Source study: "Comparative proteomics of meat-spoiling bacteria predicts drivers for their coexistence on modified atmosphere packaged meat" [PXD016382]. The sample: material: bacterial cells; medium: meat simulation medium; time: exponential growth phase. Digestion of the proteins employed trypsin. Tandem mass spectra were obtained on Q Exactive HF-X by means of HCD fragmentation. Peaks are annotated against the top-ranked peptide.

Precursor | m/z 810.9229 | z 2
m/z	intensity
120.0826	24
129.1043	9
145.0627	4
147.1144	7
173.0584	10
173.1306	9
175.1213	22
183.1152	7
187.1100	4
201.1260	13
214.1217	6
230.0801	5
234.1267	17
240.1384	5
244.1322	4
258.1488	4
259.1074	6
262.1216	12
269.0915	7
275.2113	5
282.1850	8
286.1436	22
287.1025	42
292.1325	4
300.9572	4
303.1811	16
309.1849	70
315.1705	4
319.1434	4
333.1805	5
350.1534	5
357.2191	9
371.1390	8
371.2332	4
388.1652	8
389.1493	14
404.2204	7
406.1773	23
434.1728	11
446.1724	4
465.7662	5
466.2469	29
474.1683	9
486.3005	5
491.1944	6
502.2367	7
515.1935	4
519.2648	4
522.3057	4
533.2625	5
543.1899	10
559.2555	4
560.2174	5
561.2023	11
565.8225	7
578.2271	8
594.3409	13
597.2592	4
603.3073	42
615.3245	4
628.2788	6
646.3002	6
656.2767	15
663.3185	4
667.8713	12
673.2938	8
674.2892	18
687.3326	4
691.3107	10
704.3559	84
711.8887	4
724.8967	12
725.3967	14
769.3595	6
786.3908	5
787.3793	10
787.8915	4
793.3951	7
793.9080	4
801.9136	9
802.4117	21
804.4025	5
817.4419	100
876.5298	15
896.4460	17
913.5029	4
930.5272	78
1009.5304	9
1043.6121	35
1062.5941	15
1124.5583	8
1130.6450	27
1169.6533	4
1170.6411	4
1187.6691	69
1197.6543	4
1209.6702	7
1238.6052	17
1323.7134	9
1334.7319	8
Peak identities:
y1: 175.1213
y2: 303.1811
y3: 466.2469
y4: 603.3073
y5: 704.3559
y6: 817.4419
y7: 930.5272
y7++: 465.7662
y8: 1043.6121
y8++: 522.3057
y9: 1130.6450
y9++: 565.8225
y10: 1187.6691
y10++: 594.3409
y11: 1334.7319
y11++: 667.8713
y12++: 724.8967
b2: 173.0584
b3: 287.1025
b4: 434.1728
b5: 491.1944
b6: 578.2271
b7: 691.3107
b8: 804.4025
y5-NH3: 687.3326
y7-NH3: 913.5029
y10-H2O: 1169.6533
y10-NH3: 1170.6411
b3-H2O: 269.0915
b5-NH3: 474.1683
b6-H2O: 560.2174
b6-NH3: 561.2023
b7-NH3: 674.2892
b8-H2O: 786.3908
b8-NH3: 787.3793
a2: 145.0627
a3: 259.1074
a4: 406.1773
a7: 663.3185
precursor-H2O++: 801.9136
precursor-NH3++: 802.4117
SL-CO internal: 173.1306
SL-H2O internal: 183.1152
SL internal: 201.1260
DN internal: 230.0801
NF-CO internal: 234.1267
GSL-H2O internal: 240.1384
GSL internal: 258.1488
NF internal: 262.1216
YQ internal: 292.1325
NFG internal: 319.1434
GSLI internal: 371.2332
imm(F): 120.0826
y12++ iso1: 725.3967
Interpretation: GDNFGSLIITHYQR (confident)
Modifications: none; Chemical formula: C72H109N21O22; Theoretical neutral mass: 1619.8056 Da; Error: +15.8 ppm; Intensity explained: 69%; Cleavages seen: 12 of 13; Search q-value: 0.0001; Neutral mass: 1619.831 Da; Order not fixed by the main ion series: G1-D2